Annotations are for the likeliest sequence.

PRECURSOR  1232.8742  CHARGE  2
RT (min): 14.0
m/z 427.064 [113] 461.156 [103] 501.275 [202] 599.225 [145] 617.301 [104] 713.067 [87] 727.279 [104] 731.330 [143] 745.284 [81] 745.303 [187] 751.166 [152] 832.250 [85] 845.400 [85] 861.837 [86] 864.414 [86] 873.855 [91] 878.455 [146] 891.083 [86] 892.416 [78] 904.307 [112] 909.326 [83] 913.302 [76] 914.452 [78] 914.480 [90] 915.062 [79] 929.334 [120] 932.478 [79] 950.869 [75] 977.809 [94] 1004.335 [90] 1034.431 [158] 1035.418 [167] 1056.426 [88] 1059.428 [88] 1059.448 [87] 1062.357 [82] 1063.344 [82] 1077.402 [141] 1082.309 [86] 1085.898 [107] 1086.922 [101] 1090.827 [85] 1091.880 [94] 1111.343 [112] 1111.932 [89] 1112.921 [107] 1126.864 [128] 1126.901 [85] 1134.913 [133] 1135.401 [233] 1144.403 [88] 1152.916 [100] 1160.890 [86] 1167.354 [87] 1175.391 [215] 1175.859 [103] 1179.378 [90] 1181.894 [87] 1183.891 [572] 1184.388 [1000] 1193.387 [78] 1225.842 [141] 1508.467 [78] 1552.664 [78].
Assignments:
y_5: 501.275
b_5-18: 599.225
b_6-18: 727.279
y_7: 731.330
b_6: 745.303
b_8-98: 929.334
y_17-98^2: 1004.335
y_19^2: 1175.391
parent-98^2: 1183.891
parent-98^2+i: 1184.388
Assignment: DEDEKQDS[Phospho]DS[Phospho]ES[Phospho]EDDGPTAR (80%)
Measured neutral mass: 2463.734 Da

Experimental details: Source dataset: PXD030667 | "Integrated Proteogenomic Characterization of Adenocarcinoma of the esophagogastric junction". Biological source: Homo sapiens. The digesting enzyme was trypsin. Instrument = autoflex.